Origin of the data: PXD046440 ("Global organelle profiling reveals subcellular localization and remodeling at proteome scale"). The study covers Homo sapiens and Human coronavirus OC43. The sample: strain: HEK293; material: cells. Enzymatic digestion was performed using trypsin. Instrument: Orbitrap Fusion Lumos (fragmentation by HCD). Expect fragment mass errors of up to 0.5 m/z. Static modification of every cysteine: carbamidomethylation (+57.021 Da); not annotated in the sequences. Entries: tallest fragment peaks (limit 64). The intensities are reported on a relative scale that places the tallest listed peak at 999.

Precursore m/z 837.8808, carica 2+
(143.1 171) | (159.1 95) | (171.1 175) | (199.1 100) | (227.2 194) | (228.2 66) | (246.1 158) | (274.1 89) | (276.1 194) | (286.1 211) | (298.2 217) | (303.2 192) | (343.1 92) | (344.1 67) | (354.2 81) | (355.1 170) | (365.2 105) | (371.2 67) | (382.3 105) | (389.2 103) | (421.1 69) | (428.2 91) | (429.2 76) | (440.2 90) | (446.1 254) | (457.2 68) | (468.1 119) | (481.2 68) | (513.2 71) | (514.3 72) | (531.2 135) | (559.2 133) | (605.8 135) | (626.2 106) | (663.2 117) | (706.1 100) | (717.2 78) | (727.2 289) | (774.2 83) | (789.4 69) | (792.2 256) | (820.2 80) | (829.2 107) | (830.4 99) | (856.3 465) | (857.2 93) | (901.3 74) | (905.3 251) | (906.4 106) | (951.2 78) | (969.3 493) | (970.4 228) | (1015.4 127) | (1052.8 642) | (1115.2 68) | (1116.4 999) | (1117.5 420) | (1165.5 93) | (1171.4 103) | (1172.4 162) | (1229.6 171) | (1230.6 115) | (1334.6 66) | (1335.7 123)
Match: GLDCIFLETNM[Oxidation]SMK
Estimated confidence: likely, 75%
Other possibilities: GLDCIFLETNMSM[Oxidation]K, long shot, 20%
The peaks do not settle the modification site.
Protein: CWF19-like protein 2 (CWF19L2, Q2TBE0)
Position in protein: 748-761
Taxon: Homo sapiens
Observed mass: 1673.747 Da
Fragment assignments (top candidate):
365.2 → y3
626.2 → y5
727.2 → y6
856.3 → y7
969.3 → y8
1116.4 → y9
1229.6 → y10
171.1 → b2
286.1 → b3
446.1 → b4
559.2 → b5
951.2 → y8-H2O
143.1 → a2
531.2 → a5
857.2 → y7 isotope
970.4 → y8 isotope
1117.5 → y9 isotope
1230.6 → y10 isotope